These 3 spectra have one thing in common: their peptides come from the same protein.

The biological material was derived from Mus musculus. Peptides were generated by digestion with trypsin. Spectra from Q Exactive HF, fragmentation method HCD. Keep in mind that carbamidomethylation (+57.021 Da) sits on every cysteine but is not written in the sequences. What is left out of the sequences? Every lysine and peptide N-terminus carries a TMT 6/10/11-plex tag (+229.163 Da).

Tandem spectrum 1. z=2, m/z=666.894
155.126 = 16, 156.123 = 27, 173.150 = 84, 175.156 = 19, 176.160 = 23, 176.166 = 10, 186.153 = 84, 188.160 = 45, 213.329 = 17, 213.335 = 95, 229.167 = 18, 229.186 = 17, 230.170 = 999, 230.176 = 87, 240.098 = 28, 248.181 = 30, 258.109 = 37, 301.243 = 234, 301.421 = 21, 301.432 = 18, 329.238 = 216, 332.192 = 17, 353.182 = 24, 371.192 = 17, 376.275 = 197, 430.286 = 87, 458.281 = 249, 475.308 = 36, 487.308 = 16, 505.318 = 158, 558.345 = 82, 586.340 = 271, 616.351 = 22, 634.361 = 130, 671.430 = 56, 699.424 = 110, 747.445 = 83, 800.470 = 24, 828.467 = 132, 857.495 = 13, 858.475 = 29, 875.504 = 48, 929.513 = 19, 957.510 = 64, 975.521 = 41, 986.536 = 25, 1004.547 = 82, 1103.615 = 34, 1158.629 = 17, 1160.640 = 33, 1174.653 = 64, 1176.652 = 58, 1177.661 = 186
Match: VEQLEEK
Posterior probability: 99%
Alternatives: nothing close
Fragment ions:
230.170,tag ion
240.098,internal-EQ-H2O
258.109,internal-EQ
301.243,a1
329.238,b1
353.182,internal-EQL-H2O
371.192,internal-EQL
376.275,y1
430.286,a2
458.281,b2
487.308,y2-H2O
505.318,y2
558.345,a3
586.340,b3
616.351,y3-H2O
634.361,y3
671.430,a4
699.424,b4
747.445,y4
800.470,a5
828.467,b5
857.495,y5-H2O
858.475,y5-NH3
875.504,y5
929.513,a6
957.510,b6
986.536,y6-H2O
1004.547,y6

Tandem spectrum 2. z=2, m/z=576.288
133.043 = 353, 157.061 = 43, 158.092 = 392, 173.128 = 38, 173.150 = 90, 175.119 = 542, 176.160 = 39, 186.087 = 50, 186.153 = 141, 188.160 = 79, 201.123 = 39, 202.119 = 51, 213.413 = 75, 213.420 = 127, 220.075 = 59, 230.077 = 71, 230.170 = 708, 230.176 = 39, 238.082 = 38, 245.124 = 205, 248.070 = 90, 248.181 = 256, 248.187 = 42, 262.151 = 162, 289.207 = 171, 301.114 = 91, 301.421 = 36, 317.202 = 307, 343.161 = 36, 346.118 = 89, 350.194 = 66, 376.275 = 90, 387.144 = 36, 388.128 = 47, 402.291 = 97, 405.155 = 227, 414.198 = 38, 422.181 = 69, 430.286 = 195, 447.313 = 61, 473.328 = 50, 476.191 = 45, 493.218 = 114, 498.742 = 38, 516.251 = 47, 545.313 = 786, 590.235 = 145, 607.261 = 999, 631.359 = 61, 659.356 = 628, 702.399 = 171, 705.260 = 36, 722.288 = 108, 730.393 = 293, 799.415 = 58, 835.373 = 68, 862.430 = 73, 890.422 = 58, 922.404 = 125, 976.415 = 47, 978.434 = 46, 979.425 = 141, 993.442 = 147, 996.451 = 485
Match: SLDNACSR
Posterior probability: 99%
Alternatives: nothing close
Fragment ions:
133.043,immonium C(cam)
158.092,y1-NH3
175.119,y1
186.087,internal-NA
220.075,internal-CS-CO
230.077,internal-DN
230.170,tag ion
245.124,y2-NH3
248.070,internal-CS
262.151,y2
289.207,a1
301.114,internal-DNA
317.202,b1
343.161,internal-LDN
346.118,internal-NAC
402.291,a2
405.155,y3-NH3
414.198,internal-LDNA
422.181,y3
430.286,b2
476.191,y4-NH3
493.218,y4
545.313,b3
590.235,y5-NH3
607.261,y5
631.359,a4
659.356,b4
702.399,a5
705.260,y6-NH3
722.288,y6
730.393,b5
835.373,y7
862.430,a6
890.422,b6

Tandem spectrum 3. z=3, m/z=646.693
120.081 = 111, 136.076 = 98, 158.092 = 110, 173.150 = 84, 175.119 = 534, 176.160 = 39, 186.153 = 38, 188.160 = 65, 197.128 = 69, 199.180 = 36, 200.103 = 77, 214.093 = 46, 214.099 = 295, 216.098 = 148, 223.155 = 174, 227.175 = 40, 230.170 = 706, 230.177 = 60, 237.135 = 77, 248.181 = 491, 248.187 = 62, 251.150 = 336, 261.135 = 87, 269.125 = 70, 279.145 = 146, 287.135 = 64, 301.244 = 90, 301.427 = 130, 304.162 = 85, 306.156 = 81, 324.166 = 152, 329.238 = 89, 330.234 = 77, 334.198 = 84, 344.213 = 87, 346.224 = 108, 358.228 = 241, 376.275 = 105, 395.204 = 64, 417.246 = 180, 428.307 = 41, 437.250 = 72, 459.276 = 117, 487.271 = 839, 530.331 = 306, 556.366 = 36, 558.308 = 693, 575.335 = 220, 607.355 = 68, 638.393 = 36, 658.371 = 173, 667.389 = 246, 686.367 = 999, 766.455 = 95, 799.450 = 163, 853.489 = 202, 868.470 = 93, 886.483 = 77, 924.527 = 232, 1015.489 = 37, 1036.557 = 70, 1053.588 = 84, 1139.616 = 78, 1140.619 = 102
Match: QEAQLSQASVHLLER
Posterior probability: 99%
Alternatives: nothing close
Fragment ions:
158.092,y1-NH3
175.119,y1
199.180,internal-LL-CO
200.103,internal-AQ
216.098,internal-SQ
223.155,internal-HL-CO
227.175,internal-LL
230.170,tag ion
237.135,internal-VH
251.150,internal-HL
287.135,y2-NH3
304.162,y2
306.156,internal-SVH-H2O
324.166,internal-SVH
330.234,a1
334.198,y5^2+
358.228,b1
395.204,internal-ASVH
417.246,y3
437.250,internal-SVHL
459.276,a2
487.271,b2
530.331,y4
558.308,b3
658.371,a4
667.389,y5
686.367,b4
766.455,y6
799.450,b5
853.489,y7
868.470,b6-H2O
886.483,b6
924.527,y8
1139.616,y10
1140.619,y10 isotope

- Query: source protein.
  Ciliary rootlet coiled-coil protein 2 (Crocc2, F6XLV1).